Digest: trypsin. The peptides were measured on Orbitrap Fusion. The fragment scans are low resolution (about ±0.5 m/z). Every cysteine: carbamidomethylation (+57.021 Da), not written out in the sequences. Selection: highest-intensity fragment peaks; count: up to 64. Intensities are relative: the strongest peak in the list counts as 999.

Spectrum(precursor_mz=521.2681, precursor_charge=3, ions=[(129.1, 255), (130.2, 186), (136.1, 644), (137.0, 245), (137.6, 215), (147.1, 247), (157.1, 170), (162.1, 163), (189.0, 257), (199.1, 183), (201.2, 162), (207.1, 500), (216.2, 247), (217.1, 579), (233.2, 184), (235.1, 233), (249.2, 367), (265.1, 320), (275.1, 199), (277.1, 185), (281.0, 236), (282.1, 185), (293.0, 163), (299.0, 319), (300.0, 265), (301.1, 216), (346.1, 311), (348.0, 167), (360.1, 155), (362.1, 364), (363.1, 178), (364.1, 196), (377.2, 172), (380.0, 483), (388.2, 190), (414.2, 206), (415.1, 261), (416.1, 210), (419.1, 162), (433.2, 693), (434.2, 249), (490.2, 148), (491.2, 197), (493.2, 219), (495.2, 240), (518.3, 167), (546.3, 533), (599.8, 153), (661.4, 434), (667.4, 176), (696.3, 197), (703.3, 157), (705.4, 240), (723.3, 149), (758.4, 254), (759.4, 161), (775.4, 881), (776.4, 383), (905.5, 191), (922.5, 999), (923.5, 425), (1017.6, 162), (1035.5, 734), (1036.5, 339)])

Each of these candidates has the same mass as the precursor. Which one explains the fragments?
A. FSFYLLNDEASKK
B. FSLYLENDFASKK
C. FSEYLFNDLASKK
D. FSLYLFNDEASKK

Best fit: C

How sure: 0.99
Fragment matches: {"136.1": "imm. Y", "147.1": "y1", "207.1": "a2", "217.1": "b2-H2O or y4^2+", "235.1": "b2", "275.1": "y2", "346.1": "b3-H2O or y9^3+", "362.1": "y3", "364.1": "b3", "388.2": "y7^2+", "433.2": "y4", "434.2": "y4 isotope", "518.3": "y9^2+", "546.3": "y5", "599.8": "y10^2+", "661.4": "y6", "758.4": "y7-NH3", "759.4": "y7-NH3 isotope", "775.4": "y7", "776.4": "y7 isotope", "922.5": "y8", "923.5": "y8 isotope", "1017.6": "y9-H2O", "1035.5": "y9", "1036.5": "y9 isotope"}